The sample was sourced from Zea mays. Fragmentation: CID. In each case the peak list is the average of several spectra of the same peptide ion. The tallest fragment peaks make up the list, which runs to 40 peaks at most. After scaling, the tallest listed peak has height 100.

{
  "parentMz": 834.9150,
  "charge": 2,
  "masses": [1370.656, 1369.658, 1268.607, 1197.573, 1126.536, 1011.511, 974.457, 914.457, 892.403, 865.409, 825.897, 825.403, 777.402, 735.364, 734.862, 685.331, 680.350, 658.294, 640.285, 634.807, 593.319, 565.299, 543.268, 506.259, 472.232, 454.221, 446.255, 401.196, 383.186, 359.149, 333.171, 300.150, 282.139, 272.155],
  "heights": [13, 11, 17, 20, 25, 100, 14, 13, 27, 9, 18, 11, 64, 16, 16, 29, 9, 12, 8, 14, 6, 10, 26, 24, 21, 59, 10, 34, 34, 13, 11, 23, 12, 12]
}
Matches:
#1 [+42.0106]-GTVTAADPHPSFLADK [0.99]
Theoretical neutral mass: 1667.8155 Da
Bond coverage: 12 of 15
Order not fixed by the main ion series: G1-T2, A14-K16
What each peak is:
m/z 333.171: y3
m/z 446.255: y4
m/z 593.319: y5
m/z 680.350: y6
m/z 777.402: y7
m/z 914.457: y8
m/z 1011.511: y9
m/z 506.259: y9^2+
m/z 1126.536: y10
m/z 1197.573: y11
m/z 1268.607: y12
m/z 634.807: y12^2+
m/z 1369.658: y13
m/z 685.331: y13^2+
m/z 734.862: y14^2+
m/z 300.150: b3
m/z 401.196: b4
m/z 472.232: b5
m/z 543.268: b6
m/z 658.294: b7
m/z 892.403: b9
m/z 282.139: b3-H2O
m/z 383.186: b4-H2O
m/z 454.221: b5-H2O
m/z 640.285: b7-H2O
m/z 272.155: a3
m/z 825.897: precursor-H2O^2+
m/z 359.149: internal TAAD
m/z 735.364: y14^2+ iso1
m/z 1370.656: y13 iso1